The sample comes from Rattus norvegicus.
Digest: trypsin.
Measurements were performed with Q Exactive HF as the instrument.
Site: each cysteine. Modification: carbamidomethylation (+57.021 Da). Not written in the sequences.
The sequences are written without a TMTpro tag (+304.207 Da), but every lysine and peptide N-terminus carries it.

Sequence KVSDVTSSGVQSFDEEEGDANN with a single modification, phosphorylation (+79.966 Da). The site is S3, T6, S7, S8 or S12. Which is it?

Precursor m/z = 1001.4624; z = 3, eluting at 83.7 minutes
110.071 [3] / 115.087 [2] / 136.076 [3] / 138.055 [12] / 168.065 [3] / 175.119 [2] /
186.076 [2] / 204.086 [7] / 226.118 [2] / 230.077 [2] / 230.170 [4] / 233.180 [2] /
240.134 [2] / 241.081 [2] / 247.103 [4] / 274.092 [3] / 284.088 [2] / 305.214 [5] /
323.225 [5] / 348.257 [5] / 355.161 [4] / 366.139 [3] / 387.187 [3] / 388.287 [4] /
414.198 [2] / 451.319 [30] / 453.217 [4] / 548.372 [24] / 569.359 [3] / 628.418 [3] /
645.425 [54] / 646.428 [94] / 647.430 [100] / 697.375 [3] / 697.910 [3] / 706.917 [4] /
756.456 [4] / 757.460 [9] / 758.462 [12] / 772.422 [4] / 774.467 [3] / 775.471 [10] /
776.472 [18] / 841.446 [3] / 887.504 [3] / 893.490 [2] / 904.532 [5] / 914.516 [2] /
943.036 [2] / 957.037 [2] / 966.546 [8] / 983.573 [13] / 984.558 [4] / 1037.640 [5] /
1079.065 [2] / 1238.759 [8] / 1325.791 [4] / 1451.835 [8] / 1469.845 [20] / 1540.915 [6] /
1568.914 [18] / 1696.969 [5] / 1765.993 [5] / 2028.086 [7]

The modification is placed on S12, which gives KVSDVTSSGVQS[+79.9663]FDEEEGDANN. The evidence from b9 at 1469.845, b10 at 1568.914 and b11 at 1696.969 fits S12 and not S8. Supporting ion data: b9 at 1469.845, b10 at 1568.914 and b11 at 1696.969. Fit: S12, not S7. b6 at 1238.759, b9 at 1469.845 and b10 at 1568.914 can be matched with the modification on S12, but not with it on T6.

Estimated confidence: confident, 99%
Ions assigned:
y2-NH3 230.077
y2 247.103
intact tag 305.214
b5++ 569.359
b8-H2O++ 697.910
b8++ 706.917
b13-H3PO4++ 957.037
b15-H3PO4++ 1079.065
b6 1238.759
b7 1325.791
b9-H2O 1451.835
b9 1469.845
a10 1540.915
b10 1568.914
b11 1696.969
b12-H3PO4 1765.993
b14-H3PO4 2028.086